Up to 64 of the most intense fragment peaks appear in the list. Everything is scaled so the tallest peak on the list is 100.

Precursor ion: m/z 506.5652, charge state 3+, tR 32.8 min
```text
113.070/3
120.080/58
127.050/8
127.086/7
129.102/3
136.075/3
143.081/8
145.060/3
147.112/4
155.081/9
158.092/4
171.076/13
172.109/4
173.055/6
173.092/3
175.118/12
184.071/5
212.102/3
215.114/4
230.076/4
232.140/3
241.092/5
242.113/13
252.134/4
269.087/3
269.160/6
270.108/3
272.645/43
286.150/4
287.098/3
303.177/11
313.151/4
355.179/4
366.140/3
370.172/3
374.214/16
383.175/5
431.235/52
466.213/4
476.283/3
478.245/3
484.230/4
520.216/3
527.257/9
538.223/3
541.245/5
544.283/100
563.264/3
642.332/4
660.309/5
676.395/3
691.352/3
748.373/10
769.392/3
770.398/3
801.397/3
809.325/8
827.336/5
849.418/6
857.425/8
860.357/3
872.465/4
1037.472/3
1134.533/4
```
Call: GDGGPPGMTGFP[Oxidation]GAAGR
Posterior probability: 99%
Modified residues: oxidation on P12 | Calculated monoisotopic mass: 1516.6729 Da | Neutral mass: 1516.674 Da | Order taken from the database: G1-D2
Assignments: 120.080 [immonium F], 127.086 [int. GP-CO], 143.081 [int. AA], 145.060 [a2+], 155.081 [int. GP], 158.092 [y1-NH3+], 171.076 [int. P[Oxidation]G], 173.055 [b2+], 175.118 [y1+], 212.102 [int. GGP], 215.114 [y2-NH3+], 230.076 [b3+], 232.140 [y2+], 242.113 [int. P[Oxidation]GA], 252.134 [int. GPP], 269.087 [b4-H2O+], 272.645 [y6++], 286.150 [y3-NH3+], 287.098 [b4+], 303.177 [y3+], 313.151 [int. P[Oxidation]GAA], 366.140 [b5-H2O+], 370.172 [int. P[Oxidation]GAAG], 374.214 [y4+], 383.175 [int. PPGM], 431.235 [y5+], 520.216 [b7-H2O+], 527.257 [y6-NH3+], 538.223 [b7+], 541.245 [int. PPGMTG], 544.283 [y6+], 691.352 [y7+], 748.373 [y8+], 809.325 [b10-H2O+], 827.336 [b10+], 849.418 [y9+], 1037.472 [y11+], 1134.533 [y12+]

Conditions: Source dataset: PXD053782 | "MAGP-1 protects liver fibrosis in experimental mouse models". Taxon: Mus musculus. The sample: material: liver extracellular matrix scaffold; genotype: wild type (Mfap2+/+ littermate); treatment: carbon tetrachloride (CCl4) injection; time: 8 weeks of CCl4; extract: decellularized insoluble matrix, in-solution digest. The protease used was trypsin. Instrument and fragmentation method: LTQ Orbitrap Elite, HCD.